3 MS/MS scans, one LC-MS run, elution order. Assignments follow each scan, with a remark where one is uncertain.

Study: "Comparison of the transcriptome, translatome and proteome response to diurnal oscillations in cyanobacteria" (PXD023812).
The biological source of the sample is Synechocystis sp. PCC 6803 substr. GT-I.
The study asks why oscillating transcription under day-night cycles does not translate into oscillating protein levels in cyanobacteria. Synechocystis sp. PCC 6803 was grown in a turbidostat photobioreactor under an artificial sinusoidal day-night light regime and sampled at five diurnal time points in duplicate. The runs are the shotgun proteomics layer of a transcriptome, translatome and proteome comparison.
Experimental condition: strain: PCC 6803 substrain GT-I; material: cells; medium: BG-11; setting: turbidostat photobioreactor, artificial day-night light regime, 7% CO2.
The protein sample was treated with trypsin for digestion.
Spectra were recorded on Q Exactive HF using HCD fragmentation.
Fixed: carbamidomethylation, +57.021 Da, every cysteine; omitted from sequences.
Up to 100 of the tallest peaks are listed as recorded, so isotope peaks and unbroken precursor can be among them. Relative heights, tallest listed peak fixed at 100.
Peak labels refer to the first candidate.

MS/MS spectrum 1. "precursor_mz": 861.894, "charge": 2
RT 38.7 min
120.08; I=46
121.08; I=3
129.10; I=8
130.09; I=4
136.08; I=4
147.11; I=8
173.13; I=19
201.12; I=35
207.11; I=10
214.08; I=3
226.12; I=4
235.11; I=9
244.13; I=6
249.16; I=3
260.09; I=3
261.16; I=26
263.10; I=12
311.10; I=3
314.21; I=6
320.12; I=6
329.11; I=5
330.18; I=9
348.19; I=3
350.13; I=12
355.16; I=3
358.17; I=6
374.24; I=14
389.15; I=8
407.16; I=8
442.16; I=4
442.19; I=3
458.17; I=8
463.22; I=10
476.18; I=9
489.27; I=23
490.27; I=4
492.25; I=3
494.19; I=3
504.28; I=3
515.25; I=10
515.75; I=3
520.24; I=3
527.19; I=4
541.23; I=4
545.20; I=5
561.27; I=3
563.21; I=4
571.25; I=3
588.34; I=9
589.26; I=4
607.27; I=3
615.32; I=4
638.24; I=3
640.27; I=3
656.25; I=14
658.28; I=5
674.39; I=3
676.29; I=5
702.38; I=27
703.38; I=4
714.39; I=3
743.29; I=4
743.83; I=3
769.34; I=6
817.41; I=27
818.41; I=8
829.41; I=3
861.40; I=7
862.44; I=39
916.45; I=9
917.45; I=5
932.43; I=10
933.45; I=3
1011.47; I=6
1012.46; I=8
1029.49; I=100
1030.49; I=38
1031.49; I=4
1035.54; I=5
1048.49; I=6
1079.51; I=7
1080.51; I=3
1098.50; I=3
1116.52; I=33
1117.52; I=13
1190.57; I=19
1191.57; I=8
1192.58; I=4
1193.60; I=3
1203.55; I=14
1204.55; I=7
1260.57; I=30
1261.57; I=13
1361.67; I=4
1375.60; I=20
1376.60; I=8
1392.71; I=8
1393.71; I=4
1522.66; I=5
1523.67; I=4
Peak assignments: 147.11: y1 +K | 261.16: y2 +N | 374.24: y3 +I | 489.27: y4 +D | 588.34: y5 +V | 702.38: y6 +N | 817.41: y7 +N[+0.9840] | 932.43: y8 +D | 1029.49: y9 +P | 515.25: y9^2 | 1116.52: y10 +S | 1203.55: y11 +S | 1260.57: y12 +G | 1375.60: y13 +D | 1522.66: y14 +F | 201.12: b2 +LS | 348.19: b3 +F | 463.22: b4 +D | 520.24: b5 +G | 607.27: b6 +S | 129.10: y1-H2O | 130.09: y1-NH3 | 244.13: y2-NH3 | 1011.47: y9-H2O | 1012.46: y9-NH3 | 1098.50: y10-H2O | 330.18: b3-H2O | 589.26: b6-H2O | 676.29: b7-H2O | 173.13: a2 | 492.25: a5 | 207.11: int SF-CO | 235.11: int SF | 260.09: int DGS | 263.10: int FD | 320.12: int FDG | 350.13: int SFD | 407.16: int SFDG | 442.16: int PDN[+0.9840]N | 541.23: int PDN[+0.9840]NV | 656.25: int PDN[+0.9840]NVD | 120.08: F immonium | 121.08: F immonium isotope | 490.27: y4 isotope | 515.75: y9^2 isotope | 703.38: y6 isotope | 818.41: y7 isotope | 1030.49: y9 isotope | 1031.49: y9 2nd isotope | 1117.52: y10 isotope | 1204.55: y11 isotope | 1261.57: y12 isotope | 1376.60: y13 isotope | 1523.67: y14 isotope
Peptide: LSFDGSSPDN[+0.9840]NVDINK - high, 95%
Calculated mass: 1721.7744 Da
Order taken from the database: L1-S2

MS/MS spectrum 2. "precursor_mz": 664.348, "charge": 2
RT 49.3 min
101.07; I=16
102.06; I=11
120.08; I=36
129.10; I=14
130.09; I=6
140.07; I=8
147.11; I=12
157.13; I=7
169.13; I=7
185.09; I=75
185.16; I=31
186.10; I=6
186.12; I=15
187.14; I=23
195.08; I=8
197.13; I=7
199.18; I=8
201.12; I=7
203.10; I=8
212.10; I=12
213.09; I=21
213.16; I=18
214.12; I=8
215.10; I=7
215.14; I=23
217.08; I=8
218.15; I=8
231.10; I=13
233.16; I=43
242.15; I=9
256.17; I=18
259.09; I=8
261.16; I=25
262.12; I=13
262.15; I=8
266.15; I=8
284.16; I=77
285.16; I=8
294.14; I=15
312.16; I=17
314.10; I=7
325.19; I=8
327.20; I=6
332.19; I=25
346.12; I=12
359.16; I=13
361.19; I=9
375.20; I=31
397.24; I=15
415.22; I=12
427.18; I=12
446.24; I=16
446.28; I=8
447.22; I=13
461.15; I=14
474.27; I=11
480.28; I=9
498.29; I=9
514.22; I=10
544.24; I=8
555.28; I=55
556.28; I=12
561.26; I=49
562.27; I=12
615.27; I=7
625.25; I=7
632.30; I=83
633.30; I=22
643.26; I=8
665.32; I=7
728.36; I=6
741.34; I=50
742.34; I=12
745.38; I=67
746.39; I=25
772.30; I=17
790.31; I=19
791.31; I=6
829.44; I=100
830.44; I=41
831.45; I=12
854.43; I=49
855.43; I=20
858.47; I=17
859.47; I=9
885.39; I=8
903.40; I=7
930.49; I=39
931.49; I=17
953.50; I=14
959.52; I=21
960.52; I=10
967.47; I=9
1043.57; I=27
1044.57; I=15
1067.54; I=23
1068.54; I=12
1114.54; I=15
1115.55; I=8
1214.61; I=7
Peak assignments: 147.11: y1 +K | 359.16: y3 +DN[-17.0265] | 555.28: y5 +PV | 741.34: y7 +GE | 854.43: y8 +L | 953.50: y9 +V | 1067.54: y10 +N | 1214.61: y11 +F | 261.16: b2 +IF | 375.20: b3 +N | 474.27: b4 +V | 129.10: y1-H2O | 130.09: y1-NH3 | 233.16: a2 | 446.28: a4 | 312.16: int PVD | 327.20: int NVL | 361.19: int FNV | 102.06: E immonium | 120.08: F immonium | 556.28: y5 isotope | 742.34: y7 isotope | 855.43: y8 isotope | 1068.54: y10 isotope
Peptide: IFNVLGEPVDN[-17.0265]K - moderate, 75% or anything else - very low, 25%

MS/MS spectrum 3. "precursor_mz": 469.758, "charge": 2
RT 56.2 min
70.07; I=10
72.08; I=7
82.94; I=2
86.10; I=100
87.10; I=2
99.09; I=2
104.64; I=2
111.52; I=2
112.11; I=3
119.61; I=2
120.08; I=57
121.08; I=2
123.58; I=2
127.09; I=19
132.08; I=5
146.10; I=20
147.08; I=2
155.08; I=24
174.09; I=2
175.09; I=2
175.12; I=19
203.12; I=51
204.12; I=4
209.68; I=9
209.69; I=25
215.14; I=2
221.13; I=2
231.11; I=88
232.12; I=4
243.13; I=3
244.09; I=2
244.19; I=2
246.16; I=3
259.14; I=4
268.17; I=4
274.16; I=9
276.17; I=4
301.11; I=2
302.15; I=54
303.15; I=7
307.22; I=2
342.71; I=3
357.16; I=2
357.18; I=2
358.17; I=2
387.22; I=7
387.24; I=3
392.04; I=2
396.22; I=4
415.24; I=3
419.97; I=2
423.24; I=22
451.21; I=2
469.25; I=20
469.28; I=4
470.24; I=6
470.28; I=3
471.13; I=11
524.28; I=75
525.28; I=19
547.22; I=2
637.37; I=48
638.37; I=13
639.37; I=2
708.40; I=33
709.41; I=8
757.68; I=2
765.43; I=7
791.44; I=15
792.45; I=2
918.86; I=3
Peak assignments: 175.12: y1 +R | 276.17: y2 +T | 423.24: y3 +F | 524.28: y4 +T | 637.37: y5 +L | 708.40: y6 +A | 765.43: y7 +G | 174.09: b1 +[+26.0157]-F | 231.11: b2 +G | 302.15: b3 +A | 415.24: b4 +L | 259.14: y2-NH3 | 146.10: a1 | 203.12: a2 | 274.16: a3 | 215.14: int LT | 86.10: L/I immonium | 120.08: F immonium | 87.10: L/I immonium isotope | 121.08: F immonium isotope | 204.12: a2 isotope | 232.12: b2 isotope | 303.15: b3 isotope | 525.28: y4 isotope | 638.37: y5 isotope | 639.37: y5 2nd isotope | 709.41: y6 isotope
Peptide: [+26.0157]-FGALTFTR - high, 85% or anything else - very low, 15%
Calculated mass: 937.5022 Da
Order taken from the database: none